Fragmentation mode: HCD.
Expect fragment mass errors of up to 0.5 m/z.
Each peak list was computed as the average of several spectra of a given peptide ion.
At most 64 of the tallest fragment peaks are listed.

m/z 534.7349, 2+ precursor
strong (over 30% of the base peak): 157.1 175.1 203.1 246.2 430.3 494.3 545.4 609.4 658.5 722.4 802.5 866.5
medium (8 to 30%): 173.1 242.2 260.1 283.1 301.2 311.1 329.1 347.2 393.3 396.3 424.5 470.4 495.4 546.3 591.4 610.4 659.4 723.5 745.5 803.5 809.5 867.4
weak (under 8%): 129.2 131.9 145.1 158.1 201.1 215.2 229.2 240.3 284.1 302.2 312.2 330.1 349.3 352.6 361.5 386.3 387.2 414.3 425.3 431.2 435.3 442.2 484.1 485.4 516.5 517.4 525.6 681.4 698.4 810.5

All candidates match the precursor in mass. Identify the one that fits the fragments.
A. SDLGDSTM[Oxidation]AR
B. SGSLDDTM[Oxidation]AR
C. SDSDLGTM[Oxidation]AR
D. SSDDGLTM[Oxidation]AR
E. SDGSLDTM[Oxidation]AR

E, i.e. SDGSLDTM[Oxidation]AR. Match counts for b and y ions: 6 for A, 6 for B, 6 for C, 4 for D and 12 for E.

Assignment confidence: very strong
Peak assignments:
157.1	y1-H2O
175.1	a2 or y1
203.1	b2
229.2	y2-NH3
242.2	b3-H2O
246.2	y2
260.1	b3
329.1	b4-H2O
347.2	b4
393.3	y3
396.3	y7-H2O²⁺
442.2	b5-H2O
494.3	y4
495.4	y4 iso1
591.4	y5-H2O
609.4	y5
610.4	y5 iso1
722.4	y6
723.5	y6 iso1
809.5	y7
810.5	y7 iso1
866.5	y8
867.4	y8 iso1